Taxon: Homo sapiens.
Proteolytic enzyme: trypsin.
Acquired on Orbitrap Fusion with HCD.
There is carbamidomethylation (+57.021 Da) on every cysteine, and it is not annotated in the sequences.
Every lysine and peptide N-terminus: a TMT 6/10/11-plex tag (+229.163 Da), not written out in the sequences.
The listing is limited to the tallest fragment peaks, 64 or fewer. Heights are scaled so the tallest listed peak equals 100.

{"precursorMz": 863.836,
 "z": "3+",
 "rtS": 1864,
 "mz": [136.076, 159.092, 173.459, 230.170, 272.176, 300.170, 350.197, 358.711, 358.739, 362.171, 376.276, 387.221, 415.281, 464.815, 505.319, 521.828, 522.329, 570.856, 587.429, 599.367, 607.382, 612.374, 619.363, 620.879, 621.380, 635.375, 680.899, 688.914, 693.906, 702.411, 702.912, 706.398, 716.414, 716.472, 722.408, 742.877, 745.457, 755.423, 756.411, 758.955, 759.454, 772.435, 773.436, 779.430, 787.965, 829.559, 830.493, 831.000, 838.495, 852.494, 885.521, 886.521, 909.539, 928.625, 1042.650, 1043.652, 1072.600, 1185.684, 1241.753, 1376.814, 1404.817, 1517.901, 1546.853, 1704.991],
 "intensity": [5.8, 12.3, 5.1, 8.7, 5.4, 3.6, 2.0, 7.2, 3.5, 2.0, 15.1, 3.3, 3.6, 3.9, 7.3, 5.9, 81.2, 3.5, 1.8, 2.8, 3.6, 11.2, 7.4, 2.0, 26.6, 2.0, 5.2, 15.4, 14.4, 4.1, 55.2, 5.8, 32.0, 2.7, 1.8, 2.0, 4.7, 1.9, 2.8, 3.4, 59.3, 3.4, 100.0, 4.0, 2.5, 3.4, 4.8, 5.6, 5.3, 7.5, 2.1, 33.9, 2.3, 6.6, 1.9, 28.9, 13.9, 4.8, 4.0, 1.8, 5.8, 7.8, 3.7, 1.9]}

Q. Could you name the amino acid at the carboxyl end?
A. That is lysine (K).

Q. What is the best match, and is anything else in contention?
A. KEIVDPTYLWIGPNEK, 99%

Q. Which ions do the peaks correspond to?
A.
136.08 Y immonium
159.09 W immonium
230.17 whole tag
272.18 internal LW-CO
300.17 internal LW
350.20 y4-NH3++
358.71 y4++
358.74 b2++
362.17 internal PTY
376.28 y1
387.22 y5++
415.28 b3++
464.82 b4++
505.32 y2
522.33 b5++
570.86 b6++
587.43 b1
612.37 b7-H2O++
619.36 y3
621.38 b7++
693.91 b8-H2O++
702.91 b8++
716.41 y4
716.47 b2
755.42 y5-H2O
756.41 y5-NH3
759.45 b9++
773.44 y5
829.56 b3
852.49 b10++
886.52 y6
928.63 b4
1043.65 b5
1072.60 y7
1185.68 y8
1241.75 b7
1376.81 a8
1404.82 b8
1517.90 b9
1546.85 y11

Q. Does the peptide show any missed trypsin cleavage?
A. Missed sites: 1, after K1.

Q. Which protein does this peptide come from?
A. Zona pellucida-binding protein 2 (ZPBP2, Q6X784), residues 63 to 78.

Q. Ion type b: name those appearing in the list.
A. b1, b2, b3, b4, b5, b6, b7, b8, b9 and b10.

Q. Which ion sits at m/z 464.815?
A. m/z 464.815, ion b4++, the first 4 residues (KEIV), charge 2+.